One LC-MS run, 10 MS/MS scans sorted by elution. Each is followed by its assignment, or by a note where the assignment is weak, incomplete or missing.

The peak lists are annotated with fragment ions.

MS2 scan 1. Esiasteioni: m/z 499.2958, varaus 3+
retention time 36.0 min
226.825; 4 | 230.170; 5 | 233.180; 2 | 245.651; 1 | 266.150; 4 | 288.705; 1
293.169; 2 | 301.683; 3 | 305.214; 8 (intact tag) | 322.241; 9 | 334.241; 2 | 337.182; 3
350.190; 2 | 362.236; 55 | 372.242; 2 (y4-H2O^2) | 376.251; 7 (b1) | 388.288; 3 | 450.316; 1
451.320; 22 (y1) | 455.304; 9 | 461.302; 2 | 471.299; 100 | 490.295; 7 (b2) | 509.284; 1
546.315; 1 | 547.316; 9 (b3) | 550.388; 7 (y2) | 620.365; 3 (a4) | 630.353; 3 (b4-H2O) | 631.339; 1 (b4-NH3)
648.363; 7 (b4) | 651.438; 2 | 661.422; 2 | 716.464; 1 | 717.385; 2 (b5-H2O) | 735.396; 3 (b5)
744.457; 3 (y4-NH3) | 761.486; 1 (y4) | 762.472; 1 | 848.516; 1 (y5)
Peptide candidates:
- (+304.21)-ANGTSQT(-18.01)VK(+304.21)	50%
- (+304.21)-ANGTS(-18.01)QTVK(+304.21)	20%
The peaks do not settle the modification site.

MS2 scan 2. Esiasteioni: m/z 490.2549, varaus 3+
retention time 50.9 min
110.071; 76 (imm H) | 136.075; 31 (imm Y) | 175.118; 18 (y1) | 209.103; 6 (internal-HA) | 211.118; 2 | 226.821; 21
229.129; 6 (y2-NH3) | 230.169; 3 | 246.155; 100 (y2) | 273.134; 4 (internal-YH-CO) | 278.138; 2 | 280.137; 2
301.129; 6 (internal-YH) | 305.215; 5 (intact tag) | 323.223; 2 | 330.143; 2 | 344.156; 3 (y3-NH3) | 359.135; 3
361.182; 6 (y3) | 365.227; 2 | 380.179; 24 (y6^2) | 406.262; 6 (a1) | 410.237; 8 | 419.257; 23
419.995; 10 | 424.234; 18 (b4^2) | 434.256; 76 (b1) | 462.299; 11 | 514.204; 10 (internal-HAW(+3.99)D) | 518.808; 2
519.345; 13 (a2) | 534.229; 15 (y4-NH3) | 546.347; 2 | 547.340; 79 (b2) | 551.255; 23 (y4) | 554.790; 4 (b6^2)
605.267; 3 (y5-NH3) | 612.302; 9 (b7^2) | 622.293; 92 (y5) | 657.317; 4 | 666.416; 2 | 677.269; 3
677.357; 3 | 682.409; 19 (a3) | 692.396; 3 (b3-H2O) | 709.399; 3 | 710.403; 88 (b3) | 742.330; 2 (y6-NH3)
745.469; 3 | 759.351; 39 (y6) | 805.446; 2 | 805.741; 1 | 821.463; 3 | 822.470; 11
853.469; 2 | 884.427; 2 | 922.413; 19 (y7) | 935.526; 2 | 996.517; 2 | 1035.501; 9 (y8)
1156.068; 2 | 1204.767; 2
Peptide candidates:
- (+304.21)-EIYHAW(+3.99)DAR	90%

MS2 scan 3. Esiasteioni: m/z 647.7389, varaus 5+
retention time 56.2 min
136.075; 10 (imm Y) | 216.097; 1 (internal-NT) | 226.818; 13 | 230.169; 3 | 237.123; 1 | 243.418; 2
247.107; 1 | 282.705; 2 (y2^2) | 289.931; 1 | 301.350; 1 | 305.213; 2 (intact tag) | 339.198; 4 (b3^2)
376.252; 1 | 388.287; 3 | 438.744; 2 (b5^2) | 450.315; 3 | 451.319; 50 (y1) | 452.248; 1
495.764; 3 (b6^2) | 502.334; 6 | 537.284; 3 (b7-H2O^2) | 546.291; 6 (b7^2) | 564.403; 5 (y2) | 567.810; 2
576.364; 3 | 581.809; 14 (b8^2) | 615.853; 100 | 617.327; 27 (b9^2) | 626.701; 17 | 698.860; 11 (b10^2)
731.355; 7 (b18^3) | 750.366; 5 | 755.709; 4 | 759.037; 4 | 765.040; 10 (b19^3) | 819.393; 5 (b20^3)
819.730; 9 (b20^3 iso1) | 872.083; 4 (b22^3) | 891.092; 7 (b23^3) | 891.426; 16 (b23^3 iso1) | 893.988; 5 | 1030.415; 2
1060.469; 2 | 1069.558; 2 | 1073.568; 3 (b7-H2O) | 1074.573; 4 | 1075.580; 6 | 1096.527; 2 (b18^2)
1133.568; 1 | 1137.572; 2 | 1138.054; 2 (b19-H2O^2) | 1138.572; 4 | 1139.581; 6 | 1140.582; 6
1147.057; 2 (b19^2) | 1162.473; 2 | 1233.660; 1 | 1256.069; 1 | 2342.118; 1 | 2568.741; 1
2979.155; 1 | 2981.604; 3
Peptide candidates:
- (+304.21)-RTDAQNTAAYIGN(-17.03)GDRAETYTGGLK(+304.21)	65%

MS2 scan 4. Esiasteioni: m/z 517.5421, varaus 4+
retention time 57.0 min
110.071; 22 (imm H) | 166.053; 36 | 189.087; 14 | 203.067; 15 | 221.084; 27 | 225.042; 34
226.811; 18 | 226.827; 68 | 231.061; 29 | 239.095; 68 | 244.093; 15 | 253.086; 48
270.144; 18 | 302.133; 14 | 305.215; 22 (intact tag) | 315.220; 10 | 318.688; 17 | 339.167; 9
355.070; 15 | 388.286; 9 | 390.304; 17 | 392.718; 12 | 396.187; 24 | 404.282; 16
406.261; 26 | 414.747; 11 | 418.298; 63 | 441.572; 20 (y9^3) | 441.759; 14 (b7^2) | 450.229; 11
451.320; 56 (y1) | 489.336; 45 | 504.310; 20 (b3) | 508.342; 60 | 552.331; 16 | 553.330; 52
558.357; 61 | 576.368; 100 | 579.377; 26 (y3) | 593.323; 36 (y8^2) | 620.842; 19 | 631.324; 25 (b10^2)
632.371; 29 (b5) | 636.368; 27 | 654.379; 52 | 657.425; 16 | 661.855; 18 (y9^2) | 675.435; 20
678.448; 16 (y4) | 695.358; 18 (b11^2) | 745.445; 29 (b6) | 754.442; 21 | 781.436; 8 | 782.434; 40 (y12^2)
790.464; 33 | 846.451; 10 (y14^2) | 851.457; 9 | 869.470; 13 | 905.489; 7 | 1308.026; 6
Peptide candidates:
- (+304.21)-AGAAGLHIEDQVGAK(+304.21) + a sodium ion in place of a proton (+21.982 Da) (site open)	90%

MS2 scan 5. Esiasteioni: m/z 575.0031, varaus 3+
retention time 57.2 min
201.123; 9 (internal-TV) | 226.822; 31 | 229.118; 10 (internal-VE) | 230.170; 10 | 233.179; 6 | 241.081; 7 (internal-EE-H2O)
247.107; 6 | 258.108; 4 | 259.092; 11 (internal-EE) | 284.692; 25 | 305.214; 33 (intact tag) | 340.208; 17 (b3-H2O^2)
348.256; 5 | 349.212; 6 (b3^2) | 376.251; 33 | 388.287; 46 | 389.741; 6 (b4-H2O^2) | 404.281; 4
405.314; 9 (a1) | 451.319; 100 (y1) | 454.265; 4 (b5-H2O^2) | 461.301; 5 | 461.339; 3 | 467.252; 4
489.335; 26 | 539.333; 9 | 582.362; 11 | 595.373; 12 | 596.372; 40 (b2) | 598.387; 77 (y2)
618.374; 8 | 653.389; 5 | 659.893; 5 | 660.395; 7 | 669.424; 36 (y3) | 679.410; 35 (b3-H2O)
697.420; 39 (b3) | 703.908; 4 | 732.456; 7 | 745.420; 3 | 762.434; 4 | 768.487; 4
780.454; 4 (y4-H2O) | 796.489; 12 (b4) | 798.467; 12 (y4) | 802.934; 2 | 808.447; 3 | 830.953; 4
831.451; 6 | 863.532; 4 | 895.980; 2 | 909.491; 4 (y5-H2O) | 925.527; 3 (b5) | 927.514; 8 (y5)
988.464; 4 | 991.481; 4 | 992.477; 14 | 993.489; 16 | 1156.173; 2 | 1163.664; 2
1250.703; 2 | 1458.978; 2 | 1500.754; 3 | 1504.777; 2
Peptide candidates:
- K(+304.21)YTVEEAFK(+304.21)	95%

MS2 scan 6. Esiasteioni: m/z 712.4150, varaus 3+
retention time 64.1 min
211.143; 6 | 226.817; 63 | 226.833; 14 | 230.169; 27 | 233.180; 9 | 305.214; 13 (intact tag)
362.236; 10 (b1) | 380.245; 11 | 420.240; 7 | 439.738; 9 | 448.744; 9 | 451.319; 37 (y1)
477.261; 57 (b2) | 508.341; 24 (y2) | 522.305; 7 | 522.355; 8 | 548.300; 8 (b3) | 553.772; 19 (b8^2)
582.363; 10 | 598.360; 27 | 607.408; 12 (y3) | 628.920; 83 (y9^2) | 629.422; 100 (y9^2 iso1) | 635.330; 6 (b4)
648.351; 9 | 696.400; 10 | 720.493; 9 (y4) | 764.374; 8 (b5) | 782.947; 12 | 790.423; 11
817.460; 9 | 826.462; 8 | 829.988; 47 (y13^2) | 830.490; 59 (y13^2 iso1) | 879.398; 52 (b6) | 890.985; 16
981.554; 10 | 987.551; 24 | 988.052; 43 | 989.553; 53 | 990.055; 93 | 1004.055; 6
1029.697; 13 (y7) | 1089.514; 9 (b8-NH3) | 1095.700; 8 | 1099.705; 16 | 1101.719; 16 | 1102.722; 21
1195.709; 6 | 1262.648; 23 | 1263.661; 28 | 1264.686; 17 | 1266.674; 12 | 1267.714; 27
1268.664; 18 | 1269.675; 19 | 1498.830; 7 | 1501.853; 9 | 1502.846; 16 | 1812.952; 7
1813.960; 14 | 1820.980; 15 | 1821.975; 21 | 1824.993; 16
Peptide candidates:
- (+304.21)-GN(+0.98)ASEDARPIVLVGK(+304.21)	99%

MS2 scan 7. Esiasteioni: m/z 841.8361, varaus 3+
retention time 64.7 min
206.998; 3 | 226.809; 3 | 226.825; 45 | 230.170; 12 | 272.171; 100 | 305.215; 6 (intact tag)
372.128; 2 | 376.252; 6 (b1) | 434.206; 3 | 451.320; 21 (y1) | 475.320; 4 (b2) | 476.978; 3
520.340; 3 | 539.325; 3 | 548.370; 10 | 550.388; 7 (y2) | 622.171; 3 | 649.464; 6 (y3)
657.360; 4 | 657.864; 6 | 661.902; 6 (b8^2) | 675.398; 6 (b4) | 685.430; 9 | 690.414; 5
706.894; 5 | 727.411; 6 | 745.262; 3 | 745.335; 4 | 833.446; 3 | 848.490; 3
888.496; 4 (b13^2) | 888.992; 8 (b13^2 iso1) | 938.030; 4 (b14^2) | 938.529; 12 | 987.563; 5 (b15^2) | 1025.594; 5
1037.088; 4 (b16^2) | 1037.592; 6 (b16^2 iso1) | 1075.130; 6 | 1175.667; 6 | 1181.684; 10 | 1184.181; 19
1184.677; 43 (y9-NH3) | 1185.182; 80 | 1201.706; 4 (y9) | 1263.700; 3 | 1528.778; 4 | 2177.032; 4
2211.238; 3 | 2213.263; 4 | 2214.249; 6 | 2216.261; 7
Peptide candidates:
- (+304.21)-AVAEGASK(+304.21)VD(-18.01)GAEVVVK(+304.21)	60%
- (+304.21)-AVAEGASK(+304.21)VDGAE(-18.01)VVVK(+304.21)	25%
The peaks do not settle the modification site.

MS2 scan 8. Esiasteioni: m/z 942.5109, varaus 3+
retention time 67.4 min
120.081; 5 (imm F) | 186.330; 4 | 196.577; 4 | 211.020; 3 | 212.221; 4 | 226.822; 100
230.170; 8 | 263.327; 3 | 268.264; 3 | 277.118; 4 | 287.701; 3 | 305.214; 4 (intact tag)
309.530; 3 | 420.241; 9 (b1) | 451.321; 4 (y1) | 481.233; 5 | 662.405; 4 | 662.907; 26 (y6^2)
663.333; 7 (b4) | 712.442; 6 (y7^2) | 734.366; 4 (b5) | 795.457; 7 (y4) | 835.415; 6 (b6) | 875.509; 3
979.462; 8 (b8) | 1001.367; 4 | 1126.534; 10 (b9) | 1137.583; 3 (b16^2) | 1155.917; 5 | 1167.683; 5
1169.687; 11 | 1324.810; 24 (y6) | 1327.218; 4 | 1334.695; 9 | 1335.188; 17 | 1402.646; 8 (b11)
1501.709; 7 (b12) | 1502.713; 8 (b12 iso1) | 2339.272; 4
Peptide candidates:
- (+304.21)-N(+0.98)GGEATSGFFEVPK(+304.21)NETK(+304.21)	99%

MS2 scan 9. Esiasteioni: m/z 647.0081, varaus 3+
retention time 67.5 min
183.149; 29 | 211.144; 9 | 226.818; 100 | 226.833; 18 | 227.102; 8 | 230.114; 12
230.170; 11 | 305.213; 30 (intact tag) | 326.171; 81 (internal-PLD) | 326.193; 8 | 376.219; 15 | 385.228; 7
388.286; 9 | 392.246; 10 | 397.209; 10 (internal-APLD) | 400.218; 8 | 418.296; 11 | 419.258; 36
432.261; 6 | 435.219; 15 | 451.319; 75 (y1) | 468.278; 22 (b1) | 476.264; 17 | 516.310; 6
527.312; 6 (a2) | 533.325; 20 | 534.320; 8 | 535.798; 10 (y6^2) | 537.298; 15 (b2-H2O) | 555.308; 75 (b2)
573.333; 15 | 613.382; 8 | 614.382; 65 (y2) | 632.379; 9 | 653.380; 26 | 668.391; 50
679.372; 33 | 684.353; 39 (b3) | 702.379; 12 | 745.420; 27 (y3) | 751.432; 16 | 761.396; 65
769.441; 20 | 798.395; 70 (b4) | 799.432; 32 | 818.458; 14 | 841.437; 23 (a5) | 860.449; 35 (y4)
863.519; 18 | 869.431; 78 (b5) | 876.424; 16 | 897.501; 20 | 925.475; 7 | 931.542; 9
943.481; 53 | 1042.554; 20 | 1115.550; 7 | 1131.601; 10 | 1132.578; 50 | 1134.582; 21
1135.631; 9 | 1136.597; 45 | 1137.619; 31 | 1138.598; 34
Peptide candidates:
- (+304.21)-YSQ(+0.98)NAPLDMYK(+304.21)	95%

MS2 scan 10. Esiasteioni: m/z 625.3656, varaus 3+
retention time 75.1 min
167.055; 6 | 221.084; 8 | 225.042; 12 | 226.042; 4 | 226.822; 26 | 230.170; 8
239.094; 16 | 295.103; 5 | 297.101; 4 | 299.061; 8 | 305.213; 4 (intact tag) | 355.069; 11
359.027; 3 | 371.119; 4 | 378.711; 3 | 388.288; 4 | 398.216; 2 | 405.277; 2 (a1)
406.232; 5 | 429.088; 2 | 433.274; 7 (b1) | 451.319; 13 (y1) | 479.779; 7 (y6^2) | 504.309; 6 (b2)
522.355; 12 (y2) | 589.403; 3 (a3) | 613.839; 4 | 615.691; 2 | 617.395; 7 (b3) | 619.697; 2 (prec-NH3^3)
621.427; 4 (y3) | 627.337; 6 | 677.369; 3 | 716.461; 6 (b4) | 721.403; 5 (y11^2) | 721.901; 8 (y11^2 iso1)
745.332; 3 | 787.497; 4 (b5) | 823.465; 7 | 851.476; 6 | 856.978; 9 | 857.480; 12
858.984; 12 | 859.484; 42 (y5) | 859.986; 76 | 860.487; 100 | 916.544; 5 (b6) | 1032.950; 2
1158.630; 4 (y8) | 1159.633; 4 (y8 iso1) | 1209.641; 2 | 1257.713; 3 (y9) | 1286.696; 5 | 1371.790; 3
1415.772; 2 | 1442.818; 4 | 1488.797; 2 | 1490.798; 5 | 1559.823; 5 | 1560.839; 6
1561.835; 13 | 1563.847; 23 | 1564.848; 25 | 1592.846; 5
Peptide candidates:
- (+304.21)-QAIVAEVSEVAK(+304.21) with a sodium ion in place of a proton (+21.982 Da); the site is not settled	90%

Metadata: Enzymatic digestion was performed using trypsin. The instrument used was Orbitrap Fusion Lumos.